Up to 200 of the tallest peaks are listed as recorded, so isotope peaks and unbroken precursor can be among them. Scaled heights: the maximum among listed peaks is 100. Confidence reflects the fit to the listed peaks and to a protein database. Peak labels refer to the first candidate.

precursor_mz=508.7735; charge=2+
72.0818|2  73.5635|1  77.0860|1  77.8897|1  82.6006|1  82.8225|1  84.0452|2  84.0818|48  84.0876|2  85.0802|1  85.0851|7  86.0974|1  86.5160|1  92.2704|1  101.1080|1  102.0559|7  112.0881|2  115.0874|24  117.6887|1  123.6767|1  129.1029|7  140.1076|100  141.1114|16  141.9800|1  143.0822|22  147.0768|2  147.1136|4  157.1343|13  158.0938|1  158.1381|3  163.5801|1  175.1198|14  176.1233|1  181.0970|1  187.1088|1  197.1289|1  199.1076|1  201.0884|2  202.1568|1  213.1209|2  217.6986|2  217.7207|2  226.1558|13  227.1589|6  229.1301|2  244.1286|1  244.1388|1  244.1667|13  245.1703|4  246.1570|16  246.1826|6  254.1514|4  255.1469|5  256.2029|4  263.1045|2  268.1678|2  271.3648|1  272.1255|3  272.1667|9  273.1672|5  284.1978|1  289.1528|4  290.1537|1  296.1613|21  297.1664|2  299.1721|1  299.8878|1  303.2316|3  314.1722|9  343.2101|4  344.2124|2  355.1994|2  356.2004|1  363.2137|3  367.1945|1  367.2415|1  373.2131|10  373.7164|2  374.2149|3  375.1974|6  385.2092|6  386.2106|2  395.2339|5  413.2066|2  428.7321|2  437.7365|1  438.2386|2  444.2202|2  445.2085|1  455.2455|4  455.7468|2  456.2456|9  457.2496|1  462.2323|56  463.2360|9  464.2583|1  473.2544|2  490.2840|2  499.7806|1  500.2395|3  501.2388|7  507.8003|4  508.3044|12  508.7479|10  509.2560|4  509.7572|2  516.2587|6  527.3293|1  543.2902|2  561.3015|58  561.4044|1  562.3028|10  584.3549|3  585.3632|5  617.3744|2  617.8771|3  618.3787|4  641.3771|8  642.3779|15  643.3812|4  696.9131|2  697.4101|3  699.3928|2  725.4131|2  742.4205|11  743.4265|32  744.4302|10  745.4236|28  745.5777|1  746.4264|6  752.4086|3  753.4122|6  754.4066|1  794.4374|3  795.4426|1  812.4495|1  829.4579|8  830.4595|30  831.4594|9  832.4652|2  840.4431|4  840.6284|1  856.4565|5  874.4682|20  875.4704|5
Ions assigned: 175.1198 [y1 +R]; 246.1570 [y2 +A]; 375.1974 [y3 +E]; 462.2323 [y4 +S]; 561.3015 [y5 +V]; 745.4236 [y6 +K(prop)]; 373.2131 [y6(2+)]; 874.4682 [y7 +E]; 437.7365 [y7(2+)]; 473.2544 [y8(2+) +A]; 143.0822 [b2 +AA]; 272.1255 [b3 +E]; 456.2456 [b4 +K(prop)]; 158.0938 [y1-NH3]; 229.1301 [y2-NH3]; 444.2202 [y4-H2O]; 445.2085 [y4-NH3]; 543.2902 [y5-H2O]; 856.4565 [y7-H2O]; 428.7321 [y7-H2O(2+)]; 438.2386 [b4-H2O]; 413.2066 [b8-NH3(2+)]; 115.0874 [a2]; 244.1286 [a3]; 385.2092 [AEK(prop) internal]; 72.0818 [immonium V]; 84.0452 [immonium E-H2O]; 102.0559 [immonium E]; 112.0881 [immonium R-NH3]; 176.1233 [y1 isotope]; 373.7164 [y6(2+) isotope]; 386.2106 [AEK(prop) internal isotope]; 457.2496 [b4 isotope]; 463.2360 [y4 isotope]; 562.3028 [y5 isotope]; 746.4264 [y6 isotope]; 875.4704 [y7 isotope]
Matches:
- AAEK(prop)VSEAR: 0.90
Monoisotopic mass: 1015.5298 Da
Precursor error: +2.6 ppm
Bond coverage: 8 of 8
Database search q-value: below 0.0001
Source protein: V-type proton ATPase subunit G 1 (ATP6V1G1, O75348)
Position in protein: 18-26
Protein's organism: Homo sapiens
Observed mass: 1015.532 Da
Residues whose order the peaks leave open: none

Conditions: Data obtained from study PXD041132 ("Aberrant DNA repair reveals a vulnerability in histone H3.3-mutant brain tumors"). The sample is from Homo sapiens. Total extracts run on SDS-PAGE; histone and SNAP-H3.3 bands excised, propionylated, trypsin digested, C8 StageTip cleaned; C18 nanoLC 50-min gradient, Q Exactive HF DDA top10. Sample details: strain: U2OS; material: cells (histone gel bands from total extract). enzyme=trypsin. MS/MS on Q Exactive HF, fragmentation by HCD.